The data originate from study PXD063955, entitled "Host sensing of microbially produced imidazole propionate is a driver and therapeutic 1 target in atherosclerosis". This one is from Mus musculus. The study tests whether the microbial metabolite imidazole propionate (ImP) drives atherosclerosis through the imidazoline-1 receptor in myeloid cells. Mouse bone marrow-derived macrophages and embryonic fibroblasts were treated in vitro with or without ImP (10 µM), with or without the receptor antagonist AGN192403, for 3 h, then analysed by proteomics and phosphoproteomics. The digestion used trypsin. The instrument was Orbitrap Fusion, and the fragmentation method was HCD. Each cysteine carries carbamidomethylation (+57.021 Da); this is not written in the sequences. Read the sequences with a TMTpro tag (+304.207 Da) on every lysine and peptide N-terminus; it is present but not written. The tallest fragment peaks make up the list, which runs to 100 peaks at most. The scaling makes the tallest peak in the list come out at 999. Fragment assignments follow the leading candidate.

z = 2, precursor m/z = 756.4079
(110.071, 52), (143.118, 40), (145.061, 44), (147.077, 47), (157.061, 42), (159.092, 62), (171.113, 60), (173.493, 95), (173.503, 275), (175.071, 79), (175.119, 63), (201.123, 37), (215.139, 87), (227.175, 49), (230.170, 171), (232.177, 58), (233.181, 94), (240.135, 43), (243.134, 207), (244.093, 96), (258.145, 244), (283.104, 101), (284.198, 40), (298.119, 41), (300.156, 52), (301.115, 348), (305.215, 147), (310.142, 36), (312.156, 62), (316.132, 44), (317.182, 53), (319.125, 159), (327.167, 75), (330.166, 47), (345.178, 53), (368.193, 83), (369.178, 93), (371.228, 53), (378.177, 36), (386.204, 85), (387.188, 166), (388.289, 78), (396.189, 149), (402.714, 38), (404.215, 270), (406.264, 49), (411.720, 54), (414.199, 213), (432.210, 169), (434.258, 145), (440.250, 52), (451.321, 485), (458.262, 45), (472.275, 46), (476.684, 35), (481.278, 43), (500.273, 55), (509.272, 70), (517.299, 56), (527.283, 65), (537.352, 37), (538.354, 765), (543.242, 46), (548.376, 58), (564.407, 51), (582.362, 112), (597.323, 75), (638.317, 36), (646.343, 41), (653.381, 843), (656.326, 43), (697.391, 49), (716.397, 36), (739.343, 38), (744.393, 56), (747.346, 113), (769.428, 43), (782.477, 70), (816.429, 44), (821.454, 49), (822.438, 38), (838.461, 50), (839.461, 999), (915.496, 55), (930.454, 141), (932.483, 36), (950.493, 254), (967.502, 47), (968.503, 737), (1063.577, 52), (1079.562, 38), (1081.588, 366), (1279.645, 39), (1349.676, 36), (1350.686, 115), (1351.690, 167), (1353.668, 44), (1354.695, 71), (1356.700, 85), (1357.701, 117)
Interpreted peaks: 451.321 -> y1 +K, 582.362 -> y2 +M, 697.391 -> y3 +D, 915.496 -> y5 +FA, 434.258 -> b1 +E, 597.323 -> b2 +Y, 744.393 -> b3 +F, 930.454 -> b5 +AD, 406.264 -> a1, 716.397 -> a3, 305.215 -> tag ion
Interpretation: EYFADMK
Estimated probability: 0.90
Modified residues: only the fixed ones
Precursor error: +1.7 ppm
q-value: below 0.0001
From protein: DNA topoisomerase 2-alpha (Top2a, Q01320)
Protein positions: 625-631
Neutral mass: 1510.801 Da